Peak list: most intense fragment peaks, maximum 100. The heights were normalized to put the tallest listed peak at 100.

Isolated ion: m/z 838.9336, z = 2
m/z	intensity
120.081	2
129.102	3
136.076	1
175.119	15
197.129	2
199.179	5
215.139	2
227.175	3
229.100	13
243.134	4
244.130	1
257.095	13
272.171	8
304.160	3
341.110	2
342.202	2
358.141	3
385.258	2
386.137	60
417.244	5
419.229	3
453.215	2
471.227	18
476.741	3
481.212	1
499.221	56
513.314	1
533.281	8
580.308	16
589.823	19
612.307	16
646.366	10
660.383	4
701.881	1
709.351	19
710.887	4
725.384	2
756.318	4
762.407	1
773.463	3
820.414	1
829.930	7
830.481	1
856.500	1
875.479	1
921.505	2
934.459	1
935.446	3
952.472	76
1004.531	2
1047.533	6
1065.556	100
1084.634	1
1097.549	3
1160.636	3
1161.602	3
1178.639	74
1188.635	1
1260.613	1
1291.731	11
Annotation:
  1065.556 y8
  952.472 y7
  1178.639 y9
  386.137 b3
  499.221 b4
  589.823 y9^2
  709.351 y5
  471.227 a4
  612.307 b5
  580.308 y4
  175.119 y1
  229.100 a2
  257.095 b2
  1291.731 y10
  646.366 y10^2
  533.281 y8^2
  829.930 prec-H2O^2
  199.179 internal IL-CO
  417.244 y3
  710.887 y11^2
  243.134 internal IE
  1097.549 b9
  227.175 internal IL
  358.141 a3
  304.160 y2
  476.741 y7^2
  935.446 y7-NH3
  419.229 y6^2
  1160.636 y9-H2O
  1161.602 y9-NH3
  215.139 internal IE-CO
  725.384 b6
  342.202 internal LLD
  244.130 internal DK
  136.076 immonium Y
  934.459 y7-H2O
  481.212 b4-H2O
  701.881 y11-H2O^2
  820.414 y6-NH3
  1260.613 b10
Peptide candidates:
  C[Pyro-carbamidomethyl]IEILLDKEYLER (0.75)

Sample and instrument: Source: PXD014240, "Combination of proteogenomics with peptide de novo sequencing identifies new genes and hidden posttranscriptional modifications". The sample is from Sordaria macrospora. Sample conditions: strain: R19027 (wild type); genotype: wild type; genome: PRJNA391581; material: mycelium; time: 7 days; medium: BMM liquid medium; method: trypsin digestion, pH 8. Enzyme used for proteolysis: trypsin.